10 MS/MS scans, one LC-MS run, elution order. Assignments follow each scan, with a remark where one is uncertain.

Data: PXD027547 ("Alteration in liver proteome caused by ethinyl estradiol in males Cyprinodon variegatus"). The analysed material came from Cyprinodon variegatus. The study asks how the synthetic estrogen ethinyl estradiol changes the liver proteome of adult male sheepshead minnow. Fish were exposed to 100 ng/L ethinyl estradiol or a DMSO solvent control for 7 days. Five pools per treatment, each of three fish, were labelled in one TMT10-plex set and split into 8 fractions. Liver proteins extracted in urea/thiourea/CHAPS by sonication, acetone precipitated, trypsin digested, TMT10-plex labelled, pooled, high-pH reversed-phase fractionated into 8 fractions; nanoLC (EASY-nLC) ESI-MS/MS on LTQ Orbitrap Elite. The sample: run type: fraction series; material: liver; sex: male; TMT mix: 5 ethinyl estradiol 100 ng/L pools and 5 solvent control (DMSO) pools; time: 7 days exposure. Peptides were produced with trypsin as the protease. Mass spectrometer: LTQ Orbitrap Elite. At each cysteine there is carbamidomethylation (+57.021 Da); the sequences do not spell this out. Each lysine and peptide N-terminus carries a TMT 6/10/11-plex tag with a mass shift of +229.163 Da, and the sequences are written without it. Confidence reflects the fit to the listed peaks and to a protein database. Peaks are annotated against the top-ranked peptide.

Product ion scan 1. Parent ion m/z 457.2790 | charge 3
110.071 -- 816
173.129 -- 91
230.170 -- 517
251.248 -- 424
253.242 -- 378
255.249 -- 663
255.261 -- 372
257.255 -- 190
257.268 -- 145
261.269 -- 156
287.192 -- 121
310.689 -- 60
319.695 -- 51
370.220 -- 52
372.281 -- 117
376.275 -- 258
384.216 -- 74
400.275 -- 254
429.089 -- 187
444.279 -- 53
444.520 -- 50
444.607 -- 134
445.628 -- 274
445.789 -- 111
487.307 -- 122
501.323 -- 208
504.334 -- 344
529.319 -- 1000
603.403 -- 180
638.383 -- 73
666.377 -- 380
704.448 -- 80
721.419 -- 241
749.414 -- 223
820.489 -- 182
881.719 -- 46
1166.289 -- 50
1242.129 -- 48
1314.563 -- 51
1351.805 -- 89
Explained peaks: y1 376.28; y2 504.33; y3 603.40; y4 704.45; b1 287.19; b2 400.28; b3 529.32; b4 666.38; b5++ 384.22; y2-NH3 487.31; b5-H2O 749.41; a2 372.28; a3 501.32; a4 638.38; imm. H 110.07; cleaved tag 230.17
Best match: GLEHTVQK
Reliability: secure

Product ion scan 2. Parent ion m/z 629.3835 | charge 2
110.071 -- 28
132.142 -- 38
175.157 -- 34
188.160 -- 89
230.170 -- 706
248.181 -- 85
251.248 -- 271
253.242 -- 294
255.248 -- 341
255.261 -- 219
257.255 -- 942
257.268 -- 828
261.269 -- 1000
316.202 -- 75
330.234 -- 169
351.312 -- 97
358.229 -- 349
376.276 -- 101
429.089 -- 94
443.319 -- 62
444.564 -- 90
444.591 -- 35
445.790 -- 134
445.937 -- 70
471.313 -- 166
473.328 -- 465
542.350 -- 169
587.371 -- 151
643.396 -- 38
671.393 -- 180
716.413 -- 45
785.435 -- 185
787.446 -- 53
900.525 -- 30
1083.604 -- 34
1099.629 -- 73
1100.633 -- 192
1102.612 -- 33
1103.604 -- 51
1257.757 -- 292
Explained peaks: y1 376.28; y2 473.33; y3 587.37; y4 716.41; y5 787.45; b1 358.23; b2 471.31; b3 542.35; b4 671.39; b5 785.44; a1 330.23; a2 443.32; a4 643.40; parent 1257.76; cleaved tag 230.17
Best match: QLAENPK
Reliability: probable

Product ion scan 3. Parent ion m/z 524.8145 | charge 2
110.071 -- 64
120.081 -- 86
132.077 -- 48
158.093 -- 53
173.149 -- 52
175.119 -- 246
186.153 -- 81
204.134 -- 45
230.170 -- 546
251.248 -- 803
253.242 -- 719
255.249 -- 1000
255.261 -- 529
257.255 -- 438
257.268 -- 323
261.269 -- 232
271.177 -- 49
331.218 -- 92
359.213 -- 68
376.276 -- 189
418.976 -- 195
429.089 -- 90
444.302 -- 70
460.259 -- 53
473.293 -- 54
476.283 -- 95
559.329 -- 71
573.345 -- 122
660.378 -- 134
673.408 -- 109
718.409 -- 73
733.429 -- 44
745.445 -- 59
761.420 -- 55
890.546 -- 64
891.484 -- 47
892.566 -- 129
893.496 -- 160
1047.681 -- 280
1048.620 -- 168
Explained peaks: y1 175.12; y4 476.28; y6 718.41; b1 331.22; b2 444.30; b3 573.35; b4 660.38; b5 761.42; y1-NH3 158.09; y2-NH3 271.18; a5 733.43; parent 1048.62; cleaved tag 230.17
Best match: TLESTLR
Reliability: probable

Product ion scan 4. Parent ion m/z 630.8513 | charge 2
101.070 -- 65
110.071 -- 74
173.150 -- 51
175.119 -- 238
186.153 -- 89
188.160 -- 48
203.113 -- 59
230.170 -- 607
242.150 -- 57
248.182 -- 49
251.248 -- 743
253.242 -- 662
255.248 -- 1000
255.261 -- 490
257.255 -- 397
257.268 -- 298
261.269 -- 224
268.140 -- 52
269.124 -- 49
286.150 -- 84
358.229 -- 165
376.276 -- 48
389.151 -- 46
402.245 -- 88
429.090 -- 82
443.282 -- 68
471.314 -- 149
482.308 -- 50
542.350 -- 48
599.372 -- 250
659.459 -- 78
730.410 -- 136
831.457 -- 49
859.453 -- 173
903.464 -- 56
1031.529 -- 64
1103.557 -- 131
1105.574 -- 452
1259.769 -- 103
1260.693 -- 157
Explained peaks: y1 175.12; y3 402.25; y7 903.46; b1 358.23; b2 471.31; b3 599.37; b4 730.41; b5 859.45; y2-NH3 286.15; a5 831.46; parent 1260.69; imm. Q 101.07; cleaved tag 230.17
Best match: QLQMEVQR
Reliability: probable

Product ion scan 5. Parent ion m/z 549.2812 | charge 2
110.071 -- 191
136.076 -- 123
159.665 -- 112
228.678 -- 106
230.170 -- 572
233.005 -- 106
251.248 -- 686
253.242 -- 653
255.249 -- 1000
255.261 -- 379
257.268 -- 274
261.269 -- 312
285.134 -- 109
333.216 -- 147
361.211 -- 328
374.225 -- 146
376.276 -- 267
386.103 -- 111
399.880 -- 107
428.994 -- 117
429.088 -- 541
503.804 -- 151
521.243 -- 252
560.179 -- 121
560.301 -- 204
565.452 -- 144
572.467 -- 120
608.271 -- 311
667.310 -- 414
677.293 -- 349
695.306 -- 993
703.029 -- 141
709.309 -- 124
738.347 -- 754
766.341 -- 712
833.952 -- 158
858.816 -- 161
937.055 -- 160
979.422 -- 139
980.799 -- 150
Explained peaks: b1 361.21; b2 521.24; b3 608.27; b4 695.31; b5 766.34; b4-H2O 677.29; a1 333.22; a4 667.31; a5 738.35; cleaved tag 230.17
Best match: MCSSAIIS
Reliability: uncertain

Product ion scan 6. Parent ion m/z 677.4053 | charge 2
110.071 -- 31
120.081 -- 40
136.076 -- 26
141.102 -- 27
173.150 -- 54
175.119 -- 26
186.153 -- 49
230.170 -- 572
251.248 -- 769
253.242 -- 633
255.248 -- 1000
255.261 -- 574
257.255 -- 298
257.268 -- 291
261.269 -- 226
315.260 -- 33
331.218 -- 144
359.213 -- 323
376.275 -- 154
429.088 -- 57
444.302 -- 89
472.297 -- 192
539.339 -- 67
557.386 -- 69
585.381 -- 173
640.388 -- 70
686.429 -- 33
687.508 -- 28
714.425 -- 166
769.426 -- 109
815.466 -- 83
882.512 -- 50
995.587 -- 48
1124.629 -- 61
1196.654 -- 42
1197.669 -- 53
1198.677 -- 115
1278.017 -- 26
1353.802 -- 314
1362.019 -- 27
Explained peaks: y1 376.28; y2 539.34; y3 640.39; y4 769.43; y5 882.51; y6 995.59; b1 359.21; b2 472.30; b3 585.38; b4 714.43; b5 815.47; a1 331.22; a2 444.30; a3 557.39; a4 686.43; parent 1353.80; imm. Y 136.08; cleaved tag 230.17
Best match: ELLETYK
Reliability: probable

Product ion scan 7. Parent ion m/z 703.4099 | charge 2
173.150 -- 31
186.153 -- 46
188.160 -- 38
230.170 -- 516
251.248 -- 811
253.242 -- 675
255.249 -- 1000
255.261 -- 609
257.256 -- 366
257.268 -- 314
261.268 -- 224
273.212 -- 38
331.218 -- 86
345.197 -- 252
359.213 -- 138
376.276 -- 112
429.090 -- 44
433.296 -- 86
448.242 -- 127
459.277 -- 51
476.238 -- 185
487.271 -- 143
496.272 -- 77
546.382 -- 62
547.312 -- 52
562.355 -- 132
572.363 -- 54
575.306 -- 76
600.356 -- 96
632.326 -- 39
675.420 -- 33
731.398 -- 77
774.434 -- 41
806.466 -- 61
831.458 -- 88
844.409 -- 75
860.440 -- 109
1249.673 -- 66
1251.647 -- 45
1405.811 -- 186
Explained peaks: y1 376.28; y2 433.30; y3 546.38; y4 675.42; y5 806.47; b1 359.21; b2 487.27; b3 600.36; b4 731.40; b5 860.44; a1 331.22; a2 459.28; a3 572.36; parent 1405.81; cleaved tag 230.17
Best match: EQLMELGK
Reliability: secure

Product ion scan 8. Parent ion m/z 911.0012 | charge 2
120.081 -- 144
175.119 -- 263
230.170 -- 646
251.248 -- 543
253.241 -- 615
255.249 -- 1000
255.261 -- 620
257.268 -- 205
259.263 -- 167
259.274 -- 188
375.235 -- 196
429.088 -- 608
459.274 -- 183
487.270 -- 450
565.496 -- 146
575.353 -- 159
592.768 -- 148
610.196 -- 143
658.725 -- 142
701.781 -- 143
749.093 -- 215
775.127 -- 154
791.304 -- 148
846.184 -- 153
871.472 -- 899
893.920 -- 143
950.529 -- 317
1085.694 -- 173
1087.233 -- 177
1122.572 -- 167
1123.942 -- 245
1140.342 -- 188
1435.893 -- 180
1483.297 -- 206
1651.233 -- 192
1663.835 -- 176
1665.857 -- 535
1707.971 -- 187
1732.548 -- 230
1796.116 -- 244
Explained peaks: y1 175.12; y3 375.24; y5 575.35; y8 950.53; y10 1122.57; b3 487.27; b7 871.47; a3 459.27; imm. F 120.08; cleaved tag 230.17
Best match: AGEVLGDVFEISSIR
Reliability: favoured

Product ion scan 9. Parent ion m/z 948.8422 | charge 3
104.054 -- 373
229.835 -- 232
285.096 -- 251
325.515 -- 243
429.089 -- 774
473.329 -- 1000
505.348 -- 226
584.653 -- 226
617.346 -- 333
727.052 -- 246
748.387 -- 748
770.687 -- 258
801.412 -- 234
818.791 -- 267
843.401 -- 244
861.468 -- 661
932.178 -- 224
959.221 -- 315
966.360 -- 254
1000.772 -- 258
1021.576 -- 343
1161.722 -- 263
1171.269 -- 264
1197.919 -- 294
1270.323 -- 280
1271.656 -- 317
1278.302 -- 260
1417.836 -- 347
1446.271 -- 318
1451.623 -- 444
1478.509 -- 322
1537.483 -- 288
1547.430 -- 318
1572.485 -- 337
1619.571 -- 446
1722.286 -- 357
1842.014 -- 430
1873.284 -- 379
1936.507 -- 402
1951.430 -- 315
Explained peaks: y2 473.33; b5 617.35; b6 748.39; b7 861.47; imm. M 104.05
Best match: ASATGMILMDEVEVPEENLLPK
Reliability: uncertain

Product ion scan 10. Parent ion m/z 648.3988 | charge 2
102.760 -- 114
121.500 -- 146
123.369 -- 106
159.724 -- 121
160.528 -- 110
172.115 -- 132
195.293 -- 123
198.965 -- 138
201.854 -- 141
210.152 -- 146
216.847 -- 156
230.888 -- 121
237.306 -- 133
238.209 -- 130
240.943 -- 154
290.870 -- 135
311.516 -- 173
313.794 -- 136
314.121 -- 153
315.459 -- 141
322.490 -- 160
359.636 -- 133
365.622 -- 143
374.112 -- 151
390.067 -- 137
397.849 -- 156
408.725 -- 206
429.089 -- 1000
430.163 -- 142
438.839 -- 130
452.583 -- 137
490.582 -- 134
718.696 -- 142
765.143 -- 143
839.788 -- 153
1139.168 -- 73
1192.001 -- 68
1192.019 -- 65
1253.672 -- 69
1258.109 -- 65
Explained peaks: -
Best match: unassigned